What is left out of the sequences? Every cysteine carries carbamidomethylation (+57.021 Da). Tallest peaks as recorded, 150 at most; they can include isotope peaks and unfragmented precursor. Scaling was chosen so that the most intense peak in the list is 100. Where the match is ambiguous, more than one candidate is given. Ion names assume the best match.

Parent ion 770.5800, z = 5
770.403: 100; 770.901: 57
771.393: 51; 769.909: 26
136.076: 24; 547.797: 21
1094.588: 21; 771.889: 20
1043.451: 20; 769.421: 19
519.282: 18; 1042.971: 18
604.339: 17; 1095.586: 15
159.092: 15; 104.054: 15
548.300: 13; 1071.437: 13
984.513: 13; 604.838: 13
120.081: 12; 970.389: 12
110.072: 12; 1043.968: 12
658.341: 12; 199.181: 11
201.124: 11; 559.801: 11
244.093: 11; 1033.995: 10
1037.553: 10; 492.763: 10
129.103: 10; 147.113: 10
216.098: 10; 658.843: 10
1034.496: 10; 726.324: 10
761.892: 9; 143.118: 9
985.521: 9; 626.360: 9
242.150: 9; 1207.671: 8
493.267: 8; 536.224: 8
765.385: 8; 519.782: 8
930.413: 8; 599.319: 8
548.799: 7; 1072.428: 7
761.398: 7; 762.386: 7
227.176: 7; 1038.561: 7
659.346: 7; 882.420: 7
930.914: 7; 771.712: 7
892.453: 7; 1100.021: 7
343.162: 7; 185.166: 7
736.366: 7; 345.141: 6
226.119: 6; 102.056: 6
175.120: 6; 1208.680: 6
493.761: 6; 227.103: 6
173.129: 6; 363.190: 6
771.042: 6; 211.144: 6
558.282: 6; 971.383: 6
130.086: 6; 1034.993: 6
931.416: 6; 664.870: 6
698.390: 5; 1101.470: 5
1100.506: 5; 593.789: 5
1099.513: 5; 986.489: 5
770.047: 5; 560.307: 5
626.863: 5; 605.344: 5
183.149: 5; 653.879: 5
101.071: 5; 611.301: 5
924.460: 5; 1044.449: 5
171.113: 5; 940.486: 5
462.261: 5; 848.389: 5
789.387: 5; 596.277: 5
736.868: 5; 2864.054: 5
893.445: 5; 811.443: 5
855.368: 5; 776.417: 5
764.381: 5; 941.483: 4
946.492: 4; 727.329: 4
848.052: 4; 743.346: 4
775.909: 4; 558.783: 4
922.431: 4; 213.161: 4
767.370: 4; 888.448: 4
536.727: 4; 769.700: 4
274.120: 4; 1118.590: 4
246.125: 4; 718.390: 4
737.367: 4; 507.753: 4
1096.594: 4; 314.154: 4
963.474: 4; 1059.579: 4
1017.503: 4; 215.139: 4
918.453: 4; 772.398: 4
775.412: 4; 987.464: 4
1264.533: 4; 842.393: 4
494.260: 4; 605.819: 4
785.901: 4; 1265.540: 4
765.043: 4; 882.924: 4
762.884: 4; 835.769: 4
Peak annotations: 136.076 Y immonium, 547.797 y10++, 1094.588 y10, 1043.451 a8, 519.282 y9++, 1042.971 b17++, 604.339 y11++, 1095.586 y10 isotope, 548.300 y10++ isotope, 1071.437 b8, 604.838 y11++ isotope, 970.389 b7, 110.072 H immonium, 1037.553 y9, 129.103 y1-H2O, 147.113 y1, 726.324 b5, 1207.671 y11, 536.224 b8++, 519.782 y9++ isotope, 930.413 b15++, 599.319 y5, 548.799 y10++ 2nd isotope, 1038.561 y9 isotope, 930.914 b15++ isotope, 1100.021 b18++ isotope, 343.162 internal NEV, 345.141 internal TNE, 102.056 E immonium, 1208.680 y11 isotope, 363.190 y3, 130.086 y1-NH3, 931.416 b15++ 2nd isotope, 698.390 y6, 1099.513 b18++, 605.344 y11++ 2nd isotope, 653.879 y12++, 101.071 Q immonium, 611.301 b4, 1044.449 a8 isotope, 462.261 y4, 848.389 b21+++ isotope, 855.368 b6, 776.417 y14++ 2nd isotope, 946.492 y17++, 727.329 b5 isotope, 848.052 b21+++, 775.909 y14++ isotope, 536.727 b8++ isotope, 718.390 y13++, 1096.594 y10 2nd isotope, 775.412 y14++
Interpretation: YRYQDEDTPPQEHISPQITNEVIGPELVHVSEK selected as M+1
Estimated probability: 70%
Could also be: YRYQDEDTPPQEHISPQITN[+0.9840]EVIGPELVHVSEK 15%
From protein: Disks large homolog 1 (DLG1, Q12959)
Residues: 108-140
Species: Homo sapiens

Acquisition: This sample is of Homo sapiens origin. Sample conditions: material: cells; extract: HLA class I bound peptides (immunoprecipitation); fraction: SCX fraction 2. MS2 fragmentation method: HCD.